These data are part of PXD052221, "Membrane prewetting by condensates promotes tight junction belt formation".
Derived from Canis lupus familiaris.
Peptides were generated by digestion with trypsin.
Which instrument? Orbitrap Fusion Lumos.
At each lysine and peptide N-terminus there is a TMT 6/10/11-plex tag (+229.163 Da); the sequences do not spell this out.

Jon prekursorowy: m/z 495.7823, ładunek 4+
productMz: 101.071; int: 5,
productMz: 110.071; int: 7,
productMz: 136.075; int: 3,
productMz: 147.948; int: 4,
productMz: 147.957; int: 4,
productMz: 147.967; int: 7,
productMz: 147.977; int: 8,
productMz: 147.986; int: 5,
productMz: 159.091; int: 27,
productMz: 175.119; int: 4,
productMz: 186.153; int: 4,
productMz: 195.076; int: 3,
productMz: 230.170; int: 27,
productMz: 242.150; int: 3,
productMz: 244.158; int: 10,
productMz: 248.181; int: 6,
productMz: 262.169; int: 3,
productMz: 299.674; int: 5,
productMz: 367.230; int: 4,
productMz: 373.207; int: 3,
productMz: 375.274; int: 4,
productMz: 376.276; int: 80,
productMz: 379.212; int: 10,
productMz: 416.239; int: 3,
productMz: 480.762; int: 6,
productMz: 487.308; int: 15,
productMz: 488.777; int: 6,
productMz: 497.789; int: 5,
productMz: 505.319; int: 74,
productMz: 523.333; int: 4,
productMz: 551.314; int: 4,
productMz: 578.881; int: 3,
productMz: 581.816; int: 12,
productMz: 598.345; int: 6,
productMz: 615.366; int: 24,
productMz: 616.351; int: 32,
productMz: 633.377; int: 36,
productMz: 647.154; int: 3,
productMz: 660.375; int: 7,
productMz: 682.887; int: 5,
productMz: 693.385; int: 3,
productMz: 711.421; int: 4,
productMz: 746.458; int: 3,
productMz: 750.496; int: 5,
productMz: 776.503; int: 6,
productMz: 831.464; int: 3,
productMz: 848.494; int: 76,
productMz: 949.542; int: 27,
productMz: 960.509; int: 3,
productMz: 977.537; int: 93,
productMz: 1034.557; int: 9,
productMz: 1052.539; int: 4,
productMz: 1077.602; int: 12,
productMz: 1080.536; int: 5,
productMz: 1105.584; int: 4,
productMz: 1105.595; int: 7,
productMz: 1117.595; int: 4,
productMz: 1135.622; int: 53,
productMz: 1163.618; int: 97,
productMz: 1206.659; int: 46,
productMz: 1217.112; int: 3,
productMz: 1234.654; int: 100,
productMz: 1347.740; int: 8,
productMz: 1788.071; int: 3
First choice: HRPLDEWALQEK (prob. 99%)
Mods: only the fixed ones; Theoretical neutral mass: 1979.0994 Da; Precursor mass error: +0.3 ppm; Intensity explained: 82%; Bonds covered: 9 of 11; Measured neutral mass: 1979.100 Da; Order taken from the database: P3-D5
Labelled peaks:
- y1, 376.276
- y2, 505.319
- y3, 633.377
- y4, 746.458
- b1, 367.230
- b2, 523.333
- b2²⁺, 262.169
- b5, 848.494
- b6, 977.537
- b7, 1163.618
- b8, 1234.654
- b9, 1347.740
- y2-H2O, 487.308
- y2-H2O²⁺, 244.158
- y3-H2O, 615.366
- y3-NH3, 616.351
- b5-NH3, 831.464
- b5-NH3²⁺, 416.239
- b6-NH3, 960.509
- b6-NH3²⁺, 480.762
- a6, 949.542
- a7, 1135.622
- a8, 1206.659
- int. LQ, 242.150
- Q immonium, 101.071
- H immonium, 110.071
- W immonium, 159.091
- whole tag, 230.170